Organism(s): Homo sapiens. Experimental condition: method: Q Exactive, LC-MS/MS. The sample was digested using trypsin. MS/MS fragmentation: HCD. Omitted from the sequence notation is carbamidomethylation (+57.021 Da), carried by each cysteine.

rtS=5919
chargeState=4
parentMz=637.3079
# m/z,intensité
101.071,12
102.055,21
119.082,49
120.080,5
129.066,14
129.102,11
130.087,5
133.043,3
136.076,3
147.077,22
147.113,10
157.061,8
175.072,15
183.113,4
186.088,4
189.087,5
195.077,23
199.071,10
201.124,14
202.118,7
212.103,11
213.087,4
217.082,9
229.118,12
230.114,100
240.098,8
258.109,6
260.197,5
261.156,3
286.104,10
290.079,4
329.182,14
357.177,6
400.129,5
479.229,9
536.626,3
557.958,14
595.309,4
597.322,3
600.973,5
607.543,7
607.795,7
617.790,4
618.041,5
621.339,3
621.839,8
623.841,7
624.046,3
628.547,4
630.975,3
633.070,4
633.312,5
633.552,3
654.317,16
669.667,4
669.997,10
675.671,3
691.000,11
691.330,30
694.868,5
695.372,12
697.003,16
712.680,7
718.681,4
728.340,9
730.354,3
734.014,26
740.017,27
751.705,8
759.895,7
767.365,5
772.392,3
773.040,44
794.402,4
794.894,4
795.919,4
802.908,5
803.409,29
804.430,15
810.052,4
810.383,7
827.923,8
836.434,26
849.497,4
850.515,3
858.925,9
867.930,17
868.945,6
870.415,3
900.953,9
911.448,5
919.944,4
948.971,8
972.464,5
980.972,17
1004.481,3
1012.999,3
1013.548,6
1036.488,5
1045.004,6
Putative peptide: TQVEQCEPVNDAVRRAVDAM(+15.99)NK
Estimated probability: 0.90
Formula: C102H172N34O38S2
Calculated monoisotopic mass: 2545.2013 Da
Precursor mass error: +0.5 ppm
Backbone bonds with an ion: 10 of 21
Species: Homo sapiens
Residues the ladder does not order: T1-Q2, P8-D11, A12-D18, A19-M20
Annotated peaks:
m/z 147.113: y(1)
m/z 261.156: y(2)
m/z 479.229: y(4)
m/z 623.841: y(11)(2+)
m/z 836.434: y(15)(2+)
m/z 557.958: y(15)(3+)
m/z 900.953: y(16)(2+)
m/z 600.973: y(16)(3+)
m/z 980.972: y(17)(2+)
m/z 654.317: y(17)(3+)
m/z 1045.004: y(18)(2+)
m/z 697.003: y(18)(3+)
m/z 740.017: y(19)(3+)
m/z 773.040: y(20)(3+)
m/z 230.114: b(2)
m/z 329.182: b(3)
m/z 129.102: y(1)-H2O
m/z 130.087: y(1)-NH3
m/z 804.430: y(15)-CH4SO(2+)
m/z 827.923: y(15)-NH3(2+)
m/z 948.971: y(17)-CH4SO(2+)
m/z 972.464: y(17)-NH3(2+)
m/z 1012.999: y(18)-CH4SO(2+)
m/z 1036.488: y(18)-NH3(2+)
m/z 212.103: b(2)-H2O
m/z 213.087: b(2)-NH3
m/z 202.118: a(2)
m/z 357.177: int QVE
m/z 101.071: imm. Q
m/z 102.055: imm. E
m/z 133.043: imm. C(cam)